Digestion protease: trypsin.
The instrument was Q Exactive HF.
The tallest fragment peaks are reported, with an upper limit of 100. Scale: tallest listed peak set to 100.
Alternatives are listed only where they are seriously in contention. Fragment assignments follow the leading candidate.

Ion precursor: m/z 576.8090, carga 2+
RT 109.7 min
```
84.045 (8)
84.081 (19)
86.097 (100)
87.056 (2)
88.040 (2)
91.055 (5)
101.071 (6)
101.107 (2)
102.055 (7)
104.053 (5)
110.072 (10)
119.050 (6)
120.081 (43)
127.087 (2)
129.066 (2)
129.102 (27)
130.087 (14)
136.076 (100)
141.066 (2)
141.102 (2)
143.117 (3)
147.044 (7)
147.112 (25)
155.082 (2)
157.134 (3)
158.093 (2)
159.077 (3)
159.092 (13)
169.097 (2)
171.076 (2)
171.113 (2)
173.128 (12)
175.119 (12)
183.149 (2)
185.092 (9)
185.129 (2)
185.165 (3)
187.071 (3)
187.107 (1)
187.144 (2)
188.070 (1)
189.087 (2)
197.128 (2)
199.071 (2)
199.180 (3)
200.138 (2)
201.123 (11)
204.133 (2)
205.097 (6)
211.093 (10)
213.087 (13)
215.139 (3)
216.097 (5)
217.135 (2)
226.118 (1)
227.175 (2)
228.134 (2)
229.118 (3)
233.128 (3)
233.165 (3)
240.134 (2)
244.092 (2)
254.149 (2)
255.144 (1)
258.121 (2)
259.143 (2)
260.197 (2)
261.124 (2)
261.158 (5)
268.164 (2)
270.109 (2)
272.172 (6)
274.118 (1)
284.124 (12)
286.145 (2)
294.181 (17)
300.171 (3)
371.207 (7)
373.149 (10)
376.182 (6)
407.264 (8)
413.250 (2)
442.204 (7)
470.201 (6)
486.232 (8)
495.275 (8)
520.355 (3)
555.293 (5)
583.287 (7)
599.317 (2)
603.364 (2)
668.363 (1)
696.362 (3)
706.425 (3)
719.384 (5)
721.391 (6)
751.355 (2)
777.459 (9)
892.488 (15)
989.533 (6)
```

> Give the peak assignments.
y1	147.11
y2	294.18
y3	407.26
y5	706.43
y6	777.46
y7	892.49
y8	989.53
y8++	495.28
b2	261.12
y1-H2O	129.10
y1-NH3	130.09
a2	233.13
internal-DA-CO	159.08
internal-PD-CO	185.09
internal-DA	187.07
internal-LL-CO	199.18
internal-PD	213.09
internal-LL	227.18
internal-LF-CO	233.17
internal-AW	258.12
internal-LF	261.16
internal-WL-CO	272.17
internal-PDA	284.12
internal-WL	300.17
internal-AWL	371.21
internal-DAW	373.15
internal-WLL	413.25
internal-PDAW	470.20
internal-DAWL	486.23
internal-PDAWL	583.29
immonium K-NH3	84.08
immonium L/I	86.10
immonium D	88.04
immonium K	101.11
immonium F	120.08
immonium Y	136.08
immonium W	159.09

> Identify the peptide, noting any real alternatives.
- YPDAWLLFK 99%

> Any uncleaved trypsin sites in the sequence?
Zero.

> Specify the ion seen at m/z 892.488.
The m/z 892.488 peak is y7, meaning the last 7 residues (DAWLLFK), charge 1+.